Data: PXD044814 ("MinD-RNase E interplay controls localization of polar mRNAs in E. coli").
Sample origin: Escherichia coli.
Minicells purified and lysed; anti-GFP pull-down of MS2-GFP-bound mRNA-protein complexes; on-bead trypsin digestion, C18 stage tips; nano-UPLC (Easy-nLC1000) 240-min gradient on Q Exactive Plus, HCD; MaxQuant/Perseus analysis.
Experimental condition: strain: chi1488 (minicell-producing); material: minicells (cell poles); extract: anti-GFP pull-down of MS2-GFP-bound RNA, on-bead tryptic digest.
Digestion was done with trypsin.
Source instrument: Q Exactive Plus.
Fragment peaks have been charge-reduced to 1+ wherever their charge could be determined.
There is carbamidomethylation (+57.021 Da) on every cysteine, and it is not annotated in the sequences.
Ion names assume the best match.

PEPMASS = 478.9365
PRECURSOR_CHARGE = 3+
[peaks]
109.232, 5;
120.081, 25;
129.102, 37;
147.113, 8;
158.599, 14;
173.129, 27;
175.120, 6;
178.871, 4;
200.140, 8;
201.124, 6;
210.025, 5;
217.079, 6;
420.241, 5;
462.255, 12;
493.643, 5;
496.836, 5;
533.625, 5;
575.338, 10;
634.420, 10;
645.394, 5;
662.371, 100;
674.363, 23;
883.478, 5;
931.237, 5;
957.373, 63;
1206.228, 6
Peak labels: 147.113: y1+ +K, 462.255: y4+ +DSL, 575.338: y5+ +I, 662.371: y6+ +S, 674.363: b7+, 129.102: y1-H2O+, 173.129: int SI-CO, 201.124: int SI, 120.081: immonium F
Sequence: GNKFVGAVSIDSLK
Confidence in the match: 90%
Monoisotopic mass: 1433.7878 Da; Precursor error: -0.1 ppm; Share of listed intensity explained: 60%; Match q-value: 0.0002; Protein: Glycine betaine/proline betaine transport system ATP-binding protein ProV (proV, P14175); Position in protein: 317-330; Organism: Escherichia coli; Neutral mass: 1433.788 Da